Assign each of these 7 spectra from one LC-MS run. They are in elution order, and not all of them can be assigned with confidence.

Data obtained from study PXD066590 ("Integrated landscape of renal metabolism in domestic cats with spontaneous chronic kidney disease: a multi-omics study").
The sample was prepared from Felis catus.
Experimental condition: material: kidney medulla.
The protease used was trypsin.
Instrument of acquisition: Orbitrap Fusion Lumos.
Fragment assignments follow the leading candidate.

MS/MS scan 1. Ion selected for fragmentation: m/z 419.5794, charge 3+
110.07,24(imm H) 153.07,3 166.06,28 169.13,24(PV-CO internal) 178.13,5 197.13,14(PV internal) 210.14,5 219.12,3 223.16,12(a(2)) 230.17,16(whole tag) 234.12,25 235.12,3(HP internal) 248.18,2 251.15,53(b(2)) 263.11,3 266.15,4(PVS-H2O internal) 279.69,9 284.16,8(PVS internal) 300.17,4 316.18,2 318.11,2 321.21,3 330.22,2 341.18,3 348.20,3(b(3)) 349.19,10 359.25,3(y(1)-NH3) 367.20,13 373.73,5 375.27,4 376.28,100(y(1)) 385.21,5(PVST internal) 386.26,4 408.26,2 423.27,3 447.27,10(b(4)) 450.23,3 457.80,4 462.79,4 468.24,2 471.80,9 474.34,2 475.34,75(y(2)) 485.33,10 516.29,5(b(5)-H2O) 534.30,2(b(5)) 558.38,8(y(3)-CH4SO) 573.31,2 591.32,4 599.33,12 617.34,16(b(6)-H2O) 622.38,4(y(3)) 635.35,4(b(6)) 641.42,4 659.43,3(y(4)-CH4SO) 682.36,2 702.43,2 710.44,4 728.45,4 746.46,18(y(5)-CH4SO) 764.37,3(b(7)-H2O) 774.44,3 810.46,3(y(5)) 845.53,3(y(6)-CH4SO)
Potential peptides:
* IHPVSTM[Oxidation]VK[TMT6plex] 99%

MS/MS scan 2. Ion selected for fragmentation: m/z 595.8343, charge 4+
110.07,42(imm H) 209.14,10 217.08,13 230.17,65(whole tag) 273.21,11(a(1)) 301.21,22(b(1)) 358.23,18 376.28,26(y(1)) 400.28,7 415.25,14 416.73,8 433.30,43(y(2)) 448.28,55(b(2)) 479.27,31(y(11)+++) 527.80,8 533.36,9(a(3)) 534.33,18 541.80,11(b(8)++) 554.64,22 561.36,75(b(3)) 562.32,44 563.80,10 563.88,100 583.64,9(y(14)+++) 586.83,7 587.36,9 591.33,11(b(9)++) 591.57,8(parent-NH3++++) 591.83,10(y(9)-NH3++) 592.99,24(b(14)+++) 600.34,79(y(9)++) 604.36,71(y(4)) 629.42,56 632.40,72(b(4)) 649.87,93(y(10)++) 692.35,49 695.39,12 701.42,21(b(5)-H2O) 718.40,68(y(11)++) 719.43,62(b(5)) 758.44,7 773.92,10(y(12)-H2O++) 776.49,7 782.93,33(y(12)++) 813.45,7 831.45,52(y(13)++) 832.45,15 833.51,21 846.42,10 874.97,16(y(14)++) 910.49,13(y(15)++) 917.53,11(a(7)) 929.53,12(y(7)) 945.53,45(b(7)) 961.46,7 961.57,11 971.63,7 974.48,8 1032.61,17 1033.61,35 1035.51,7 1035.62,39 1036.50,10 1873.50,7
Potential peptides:
* [TMT6plex]-AFLASPEHVNRPIN[Deamidated]GNGK[TMT6plex] 80%
* [TMT6plex]-AFLASPEHVN[Deamidated]RPINGNGK[TMT6plex] 15%
Localization is not certain.

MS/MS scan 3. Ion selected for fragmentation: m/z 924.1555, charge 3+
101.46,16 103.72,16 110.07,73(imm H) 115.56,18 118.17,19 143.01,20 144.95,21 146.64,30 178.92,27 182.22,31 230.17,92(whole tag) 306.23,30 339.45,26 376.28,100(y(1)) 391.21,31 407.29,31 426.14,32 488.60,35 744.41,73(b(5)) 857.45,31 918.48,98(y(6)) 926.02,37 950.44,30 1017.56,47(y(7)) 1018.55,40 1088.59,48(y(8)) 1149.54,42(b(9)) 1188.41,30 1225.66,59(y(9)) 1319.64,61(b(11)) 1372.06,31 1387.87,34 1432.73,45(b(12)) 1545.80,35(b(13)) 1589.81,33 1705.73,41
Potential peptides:
* [TMT6plex]-QTIGN[Deamidated]SC[Carbamidomethyl]GTIGLIHAVANNQDK[TMT6plex] 85%

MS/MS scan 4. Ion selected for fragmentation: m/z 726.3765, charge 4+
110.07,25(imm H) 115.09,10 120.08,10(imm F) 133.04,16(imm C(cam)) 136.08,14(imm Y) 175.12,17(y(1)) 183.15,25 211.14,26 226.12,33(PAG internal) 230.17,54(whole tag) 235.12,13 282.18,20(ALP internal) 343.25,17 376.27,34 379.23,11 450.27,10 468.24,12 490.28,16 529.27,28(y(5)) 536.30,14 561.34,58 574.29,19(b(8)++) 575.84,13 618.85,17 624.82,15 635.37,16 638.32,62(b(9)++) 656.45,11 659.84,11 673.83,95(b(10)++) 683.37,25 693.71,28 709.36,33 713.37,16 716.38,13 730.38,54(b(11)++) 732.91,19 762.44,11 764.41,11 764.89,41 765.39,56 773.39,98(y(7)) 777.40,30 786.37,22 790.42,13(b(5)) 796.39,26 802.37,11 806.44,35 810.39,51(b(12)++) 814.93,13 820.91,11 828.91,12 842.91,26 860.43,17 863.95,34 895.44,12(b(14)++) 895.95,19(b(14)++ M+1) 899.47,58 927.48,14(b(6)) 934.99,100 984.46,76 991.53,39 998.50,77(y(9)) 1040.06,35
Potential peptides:
* [TMT6plex]-TQPFSHYGQALC[Carbamidomethyl]VALPQPFPAGER selected as M+2 99%

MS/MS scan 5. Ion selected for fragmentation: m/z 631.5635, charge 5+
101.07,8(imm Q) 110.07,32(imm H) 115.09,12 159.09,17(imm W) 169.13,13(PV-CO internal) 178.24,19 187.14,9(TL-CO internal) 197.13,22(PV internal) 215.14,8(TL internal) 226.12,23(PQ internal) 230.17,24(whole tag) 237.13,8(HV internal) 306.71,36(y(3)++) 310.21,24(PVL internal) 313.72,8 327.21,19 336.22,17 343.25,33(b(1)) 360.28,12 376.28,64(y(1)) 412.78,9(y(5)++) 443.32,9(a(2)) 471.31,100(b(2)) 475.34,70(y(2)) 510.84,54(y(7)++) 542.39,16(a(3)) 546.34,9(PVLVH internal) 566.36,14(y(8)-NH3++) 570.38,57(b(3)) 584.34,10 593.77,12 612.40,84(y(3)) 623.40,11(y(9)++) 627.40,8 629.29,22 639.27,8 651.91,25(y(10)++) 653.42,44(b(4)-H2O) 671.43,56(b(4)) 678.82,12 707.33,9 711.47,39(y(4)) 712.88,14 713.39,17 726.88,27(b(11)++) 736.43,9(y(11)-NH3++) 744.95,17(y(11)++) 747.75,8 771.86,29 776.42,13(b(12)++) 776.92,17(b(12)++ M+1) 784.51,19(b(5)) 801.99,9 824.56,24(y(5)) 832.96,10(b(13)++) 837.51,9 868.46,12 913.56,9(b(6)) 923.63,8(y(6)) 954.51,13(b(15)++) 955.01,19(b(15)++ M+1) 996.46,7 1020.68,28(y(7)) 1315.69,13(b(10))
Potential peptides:
* [TMT6plex]-LQVTLETEDGHVLWGPQPVLVHVK[TMT6plex] selected as M+1 99%

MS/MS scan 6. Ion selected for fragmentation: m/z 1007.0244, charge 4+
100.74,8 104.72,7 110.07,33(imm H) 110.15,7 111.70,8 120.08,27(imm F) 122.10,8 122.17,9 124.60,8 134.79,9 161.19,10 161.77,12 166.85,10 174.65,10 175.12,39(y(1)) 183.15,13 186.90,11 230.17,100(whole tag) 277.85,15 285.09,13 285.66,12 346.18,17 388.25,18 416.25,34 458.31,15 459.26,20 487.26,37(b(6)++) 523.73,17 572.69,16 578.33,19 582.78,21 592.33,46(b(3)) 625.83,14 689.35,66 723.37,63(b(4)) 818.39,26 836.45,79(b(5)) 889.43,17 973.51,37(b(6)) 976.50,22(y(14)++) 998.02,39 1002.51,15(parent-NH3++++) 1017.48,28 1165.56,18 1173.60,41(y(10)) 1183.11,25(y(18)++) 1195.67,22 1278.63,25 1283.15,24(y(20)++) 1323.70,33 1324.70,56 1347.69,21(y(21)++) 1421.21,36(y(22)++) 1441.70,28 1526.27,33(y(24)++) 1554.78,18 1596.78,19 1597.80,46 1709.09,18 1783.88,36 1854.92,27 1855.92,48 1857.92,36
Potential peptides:
* [TMT6plex]-FSQMLHPIFEEASNVIK[TMT6plex]EEYPNENQVVFAR selected as M+1 90%

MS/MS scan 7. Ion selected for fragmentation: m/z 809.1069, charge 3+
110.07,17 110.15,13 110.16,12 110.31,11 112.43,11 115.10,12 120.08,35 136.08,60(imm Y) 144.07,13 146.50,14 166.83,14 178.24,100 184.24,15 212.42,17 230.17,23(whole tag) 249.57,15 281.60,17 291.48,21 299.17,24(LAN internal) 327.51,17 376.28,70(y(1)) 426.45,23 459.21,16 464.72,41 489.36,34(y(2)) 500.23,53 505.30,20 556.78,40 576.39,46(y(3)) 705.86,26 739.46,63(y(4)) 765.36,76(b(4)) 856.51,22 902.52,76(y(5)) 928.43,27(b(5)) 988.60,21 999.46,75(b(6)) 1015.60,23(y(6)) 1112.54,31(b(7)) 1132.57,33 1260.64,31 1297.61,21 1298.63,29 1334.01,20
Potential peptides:
* [TMT6plex]-N[Deamidated]YQEYALANIIYYSLK[TMT6plex] 75%
* [TMT6plex]-NYQ[Deamidated]EYALANIIYYSLK[TMT6plex] 20%
Localization is not certain.